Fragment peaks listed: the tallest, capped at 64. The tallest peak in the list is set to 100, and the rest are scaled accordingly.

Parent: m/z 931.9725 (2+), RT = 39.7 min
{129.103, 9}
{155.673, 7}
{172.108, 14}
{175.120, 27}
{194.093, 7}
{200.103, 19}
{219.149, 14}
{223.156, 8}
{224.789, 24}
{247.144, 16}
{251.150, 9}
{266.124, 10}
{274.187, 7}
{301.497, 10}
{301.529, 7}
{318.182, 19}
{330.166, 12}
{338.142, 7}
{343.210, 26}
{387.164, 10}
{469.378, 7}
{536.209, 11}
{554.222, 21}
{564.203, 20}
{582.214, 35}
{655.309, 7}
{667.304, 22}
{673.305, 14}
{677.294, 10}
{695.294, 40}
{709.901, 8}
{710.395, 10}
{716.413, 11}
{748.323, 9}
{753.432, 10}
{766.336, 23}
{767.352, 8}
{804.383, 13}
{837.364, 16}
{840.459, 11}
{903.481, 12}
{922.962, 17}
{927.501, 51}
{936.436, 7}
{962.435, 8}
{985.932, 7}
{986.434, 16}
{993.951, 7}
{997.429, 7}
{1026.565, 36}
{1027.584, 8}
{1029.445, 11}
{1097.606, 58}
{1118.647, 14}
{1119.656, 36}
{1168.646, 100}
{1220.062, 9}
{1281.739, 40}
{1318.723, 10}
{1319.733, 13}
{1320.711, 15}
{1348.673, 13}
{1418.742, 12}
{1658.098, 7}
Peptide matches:
1. EDAEHLAAVSSGLHSLAR: 0.99
Mods: none; Backbone bonds with an ion: 9 of 17; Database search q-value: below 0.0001; From protein: Roadblock/LC7 domain-containing protein (OGH68_34595, A0ABY6IGF1); Position in protein: 43-60; Organism: Streptomyces peucetius; Measured neutral mass: 1861.930 Da
Fragment assignments:
{129.103, 9} (?)
{155.673, 7} (?)
{172.108, 14} (?)
{175.120, 27} (y1)
{194.093, 7} (?)
{200.103, 19} (?)
{219.149, 14} (?)
{223.156, 8} (int(HL-28))
{224.789, 24} (?)
{247.144, 16} (?)
{251.150, 9} (int(HL))
{266.124, 10} (?)
{274.187, 7} (?)
{301.497, 10} (?)
{301.529, 7} (?)
{318.182, 19} (?)
{330.166, 12} (?)
{338.142, 7} (int(AEH))
{343.210, 26} (?)
{387.164, 10} (?)
{469.378, 7} (?)
{536.209, 11} (?)
{554.222, 21} (a5)
{564.203, 20} (b5-18)
{582.214, 35} (b5)
{655.309, 7} (?)
{667.304, 22} (a6)
{673.305, 14} (?)
{677.294, 10} (b6-18)
{695.294, 40} (b6)
{709.901, 8} (y14^2+)
{710.395, 10} (?)
{716.413, 11} (?)
{748.323, 9} (b7-18)
{753.432, 10} (y7)
{766.336, 23} (b7)
{767.352, 8} (?)
{804.383, 13} (?)
{837.364, 16} (b8)
{840.459, 11} (y8)
{903.481, 12} (?)
{922.962, 17} (prec-18^2+)
{927.501, 51} (y9)
{936.436, 7} (b9)
{962.435, 8} (?)
{985.932, 7} (?)
{986.434, 16} (?)
{993.951, 7} (?)
{997.429, 7} (?)
{1026.565, 36} (y10)
{1027.584, 8} (?)
{1029.445, 11} (?)
{1097.606, 58} (y11)
{1118.647, 14} (?)
{1119.656, 36} (?)
{1168.646, 100} (y12)
{1220.062, 9} (?)
{1281.739, 40} (y13)
{1318.723, 10} (?)
{1319.733, 13} (?)
{1320.711, 15} (?)
{1348.673, 13} (?)
{1418.742, 12} (?)
{1658.098, 7} (?)

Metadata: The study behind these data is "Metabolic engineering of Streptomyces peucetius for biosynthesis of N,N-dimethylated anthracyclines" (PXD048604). In terms of species, the sample is from Streptomyces peucetius subsp. caesius. The digestion used trypsin. Spectra were acquired by HCD fragmentation; the instrument was Q Exactive HF.